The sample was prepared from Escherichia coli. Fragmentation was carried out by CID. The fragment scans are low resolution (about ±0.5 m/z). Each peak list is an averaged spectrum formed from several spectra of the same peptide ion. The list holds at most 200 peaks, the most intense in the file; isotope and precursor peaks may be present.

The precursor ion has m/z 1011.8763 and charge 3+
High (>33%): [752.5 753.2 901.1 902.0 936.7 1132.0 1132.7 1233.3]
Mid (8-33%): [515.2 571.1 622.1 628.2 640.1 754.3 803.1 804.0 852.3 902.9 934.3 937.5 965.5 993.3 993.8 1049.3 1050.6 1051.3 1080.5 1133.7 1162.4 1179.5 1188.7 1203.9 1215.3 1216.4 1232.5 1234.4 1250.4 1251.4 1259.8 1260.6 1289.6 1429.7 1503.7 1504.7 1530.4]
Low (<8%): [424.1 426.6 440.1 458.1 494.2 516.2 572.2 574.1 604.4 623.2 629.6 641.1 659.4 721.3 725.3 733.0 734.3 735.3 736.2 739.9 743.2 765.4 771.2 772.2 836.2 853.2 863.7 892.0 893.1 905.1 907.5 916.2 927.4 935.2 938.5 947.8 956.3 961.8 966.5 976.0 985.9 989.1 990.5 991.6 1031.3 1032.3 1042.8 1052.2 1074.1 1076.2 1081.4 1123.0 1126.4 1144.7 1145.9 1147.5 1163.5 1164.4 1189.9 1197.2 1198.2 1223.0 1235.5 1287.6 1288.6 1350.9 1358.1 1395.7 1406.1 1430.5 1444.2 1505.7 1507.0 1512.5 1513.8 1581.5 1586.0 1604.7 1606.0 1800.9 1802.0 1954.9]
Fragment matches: 515.2 y5; 628.2 y6 +I; 765.4 y7 +H; 426.6 y8^2 +S; 965.5 y9 +L; 1080.5 y10 +D; 1179.5 y11 +V; 1503.7 y15; 752.5 y15^2; 1604.7 y16 +T; 803.1 y16^2; 1800.9 y18 +PV; 901.1 y18^2; 936.7 y19^2 +A; 993.3 y20^2 +I; 1050.6 y21^2 +D; 1132.0 y22^2 +Y; 1188.7 y23^2 +L; 458.1 b5; 571.1 b6 +L; 771.2 b8 +SL; 934.3 b9 +Y; 1049.3 b10 +D; 1162.4 b11 +I; 1233.3 b12 +A; 1429.7 b14 +PV; 1203.9 b24^2; 1260.6 b25^2 +I; 1444.2 b29^2; 440.1 b5-H2O; 640.1 b7-H2O; 753.2 b8-H2O; 1031.3 b10-H2O; 852.3 y8 or y17^2; 1232.5 y24^2 or y12-H2O; 516.2 y5+i; 641.1 b7-H2O+i; 754.3 b8-H2O+i; 935.2 b9+i; 966.5 y9+i; 1032.3 b10-H2O+i; 1081.4 y10+i; 1163.5 b11+i; 1234.4 b12+i; 1430.5 b14+i; 1504.7 y15+i; 1802.0 y18+i
Leading candidate: PSGSELSLYDIAPVTPGVAVDLSHIPTAVK (prob. 99%)
Modifications: none
Formula: C137H221N33O44
Monoisotopic mass: 3032.6070 Da
Matched intensity: 58%
Bonds covered: 18 of 29
Protein: Malate dehydrogenase (mdh, P61889)
Residues: 25-54
Taxon: Escherichia coli